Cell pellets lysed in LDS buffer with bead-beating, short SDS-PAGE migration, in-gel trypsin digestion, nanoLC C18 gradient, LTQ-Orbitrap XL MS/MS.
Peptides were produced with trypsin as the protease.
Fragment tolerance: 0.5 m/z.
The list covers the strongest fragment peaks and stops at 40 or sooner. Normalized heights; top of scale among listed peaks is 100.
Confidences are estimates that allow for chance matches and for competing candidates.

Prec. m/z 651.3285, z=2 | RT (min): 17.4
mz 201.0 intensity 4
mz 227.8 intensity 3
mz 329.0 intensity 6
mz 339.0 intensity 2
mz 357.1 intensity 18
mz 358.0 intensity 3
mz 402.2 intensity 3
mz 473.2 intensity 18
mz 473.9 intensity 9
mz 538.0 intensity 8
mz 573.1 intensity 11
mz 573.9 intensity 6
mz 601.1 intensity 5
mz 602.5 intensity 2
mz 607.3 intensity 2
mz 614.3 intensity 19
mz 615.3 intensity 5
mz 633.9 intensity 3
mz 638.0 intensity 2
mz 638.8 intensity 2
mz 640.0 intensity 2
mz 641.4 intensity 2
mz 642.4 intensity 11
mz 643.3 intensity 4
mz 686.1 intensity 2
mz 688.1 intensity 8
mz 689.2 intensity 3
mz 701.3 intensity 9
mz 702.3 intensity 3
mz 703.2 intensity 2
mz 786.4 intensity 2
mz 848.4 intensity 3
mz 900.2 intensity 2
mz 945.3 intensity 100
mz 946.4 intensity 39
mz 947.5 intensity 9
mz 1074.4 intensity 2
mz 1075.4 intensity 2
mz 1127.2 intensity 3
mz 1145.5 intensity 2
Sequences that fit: {"GVAEPFSPDGGLR": "99%"}
Modifications: none; Chemical formula: C57H88N16O19; Precursor mass error: +1.0 ppm; Explained intensity: 83%; Backbone bonds with an ion: 7 of 12; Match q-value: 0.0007; Measured neutral mass: 1300.642 Da; Order taken from the database: G1-V2, P8-D9, G10-R13
Peak assignments: 402.2: y4, 614.3: y6, 701.3: y7, 848.4: y8, 945.3: y9, 473.2: y9^2, 1074.4: y10, 538.0: y10^2, 1145.5: y11, 227.8: b3, 357.1: b4, 601.1: b6, 688.1: b7, 900.2: b9, 339.0: b4-H2O, 329.0: a4, 573.1: y11^2 or a6, 642.4: parent-H2O^2, 358.0: b4+i, 615.3: y6+i, 689.2: b7+i, 702.3: y7+i, 946.4: y9+i